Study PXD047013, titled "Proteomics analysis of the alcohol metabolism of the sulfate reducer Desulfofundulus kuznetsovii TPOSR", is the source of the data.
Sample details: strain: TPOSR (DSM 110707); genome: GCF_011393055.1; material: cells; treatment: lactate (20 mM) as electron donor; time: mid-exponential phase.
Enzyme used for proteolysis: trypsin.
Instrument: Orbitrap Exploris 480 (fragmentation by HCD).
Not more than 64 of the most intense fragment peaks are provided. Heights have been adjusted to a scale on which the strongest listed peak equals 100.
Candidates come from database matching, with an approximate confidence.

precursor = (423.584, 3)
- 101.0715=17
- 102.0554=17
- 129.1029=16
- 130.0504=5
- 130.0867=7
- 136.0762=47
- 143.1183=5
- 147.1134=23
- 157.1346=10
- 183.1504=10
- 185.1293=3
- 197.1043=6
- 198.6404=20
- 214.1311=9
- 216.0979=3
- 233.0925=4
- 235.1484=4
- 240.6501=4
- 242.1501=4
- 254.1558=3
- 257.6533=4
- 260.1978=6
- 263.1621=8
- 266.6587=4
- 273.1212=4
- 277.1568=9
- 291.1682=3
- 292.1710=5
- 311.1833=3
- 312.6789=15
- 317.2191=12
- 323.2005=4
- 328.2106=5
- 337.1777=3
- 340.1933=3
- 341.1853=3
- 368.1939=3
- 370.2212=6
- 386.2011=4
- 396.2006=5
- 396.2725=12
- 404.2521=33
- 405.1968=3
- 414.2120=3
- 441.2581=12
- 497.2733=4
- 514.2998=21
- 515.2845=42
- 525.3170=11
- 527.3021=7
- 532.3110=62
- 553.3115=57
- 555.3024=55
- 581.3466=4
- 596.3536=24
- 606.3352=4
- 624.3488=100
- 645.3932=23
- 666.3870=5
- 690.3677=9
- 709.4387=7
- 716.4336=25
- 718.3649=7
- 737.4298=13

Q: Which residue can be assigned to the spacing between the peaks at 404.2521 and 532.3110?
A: Gap: 128.0589 | Match: glutamine (Q) | Residue mass: 128.0586

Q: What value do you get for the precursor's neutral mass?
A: With 1.00728 as the proton mass, (m/z − 1.00728) × 3 = 1267.730 Da.

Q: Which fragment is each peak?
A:
y1 +K: 147.1134
y2 +L: 260.1978
y3 +G: 317.2191
y4 +S: 404.2521
y5 +Q: 532.3110
y5 2+: 266.6587
y6 +I: 645.3932
y6 2+: 323.2005
y7 +A: 716.4336
b2 +GR: 214.1311
b3 +P: 311.1833
b5 +IE: 553.3115
b5 2+: 277.1568
b6 +A: 624.3488
b6 2+: 312.6789
b7 +I: 737.4298
y1-H2O: 129.1029
y1-NH3: 130.0867
y5-H2O: 514.2998
y5-NH3: 515.2845
y5-H2O 2+: 257.6533
b2-NH3: 197.1043
b6-H2O: 606.3352
a5: 525.3170
a6: 596.3536
a7: 709.4387
AI-CO internal: 157.1346
AI internal: 185.1293
QS internal: 216.0979
IQ internal: 242.1501
QSG internal: 273.1212
Imm-Q: 101.0715
Imm-E: 102.0554

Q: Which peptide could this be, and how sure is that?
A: GRPIEAIQSGLK
Estimated confidence: near certain